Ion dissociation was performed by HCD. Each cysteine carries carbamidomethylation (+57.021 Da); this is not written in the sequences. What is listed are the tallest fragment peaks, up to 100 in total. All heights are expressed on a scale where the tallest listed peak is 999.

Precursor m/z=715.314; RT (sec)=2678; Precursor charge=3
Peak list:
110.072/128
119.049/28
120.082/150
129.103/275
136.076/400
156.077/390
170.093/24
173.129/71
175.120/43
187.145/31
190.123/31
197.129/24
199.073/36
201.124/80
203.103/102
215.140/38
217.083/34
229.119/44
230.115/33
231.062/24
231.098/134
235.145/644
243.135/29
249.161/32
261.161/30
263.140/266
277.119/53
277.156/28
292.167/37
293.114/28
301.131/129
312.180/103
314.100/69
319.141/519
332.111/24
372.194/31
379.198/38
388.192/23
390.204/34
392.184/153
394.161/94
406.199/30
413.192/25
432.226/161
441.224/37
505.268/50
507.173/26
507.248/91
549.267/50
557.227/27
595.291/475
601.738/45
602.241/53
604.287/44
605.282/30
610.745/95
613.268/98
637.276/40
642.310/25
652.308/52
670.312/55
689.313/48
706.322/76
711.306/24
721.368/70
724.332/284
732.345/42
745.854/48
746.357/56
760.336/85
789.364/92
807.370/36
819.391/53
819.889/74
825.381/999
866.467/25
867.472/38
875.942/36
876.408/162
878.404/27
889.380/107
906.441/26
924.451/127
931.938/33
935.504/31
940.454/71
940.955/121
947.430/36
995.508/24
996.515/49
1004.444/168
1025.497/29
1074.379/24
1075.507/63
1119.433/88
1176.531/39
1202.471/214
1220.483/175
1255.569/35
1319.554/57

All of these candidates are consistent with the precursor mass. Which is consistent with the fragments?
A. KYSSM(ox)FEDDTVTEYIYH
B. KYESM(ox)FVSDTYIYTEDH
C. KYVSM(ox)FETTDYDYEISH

KYSSM(ox)FEDDTVTEYIYH, choice A. Matched b and y ions stand at 18 for A, 2 for B and 2 for C.

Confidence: confident
Identified fragments: Imm-H (110.072), Imm-F (120.082), Imm-Y (136.076), y1 (156.077), int. TV-CO (173.129), int. DT-H2O (199.073), int. TV (201.124), int. TE-CO (203.103), int. DT (217.083), int. DD (231.062), int. TE (231.098), int. YI-CO (249.161), int. FE (277.119), int. YI (277.156), b2 (292.167), int. EY (293.114), y2-H2O (301.131), int. DDT-H2O (314.100), y2 (319.141), int. DDT (332.111), b3 (379.198), int. TEY (394.161), int. EYI (406.199), y6²⁺ (413.192), y3 (432.226), int. FEDD (507.173), int. TEYI (507.248), b5-CH4SO (549.267), y4 (595.291), b10-H2O²⁺ (601.738), b10-H2O²⁺+i (602.241), b10²⁺ (610.745), b5 (613.268), y5-H2O (706.322), y5 (724.332), a6 (732.345), b6 (760.336), y6-H2O (807.370), y6 (825.381), b7 (889.380), y7-H2O (906.441), y7 (924.451), y8 (1025.497), b9 (1119.433), b10-H2O (1202.471), b10 (1220.483), b11 (1319.554)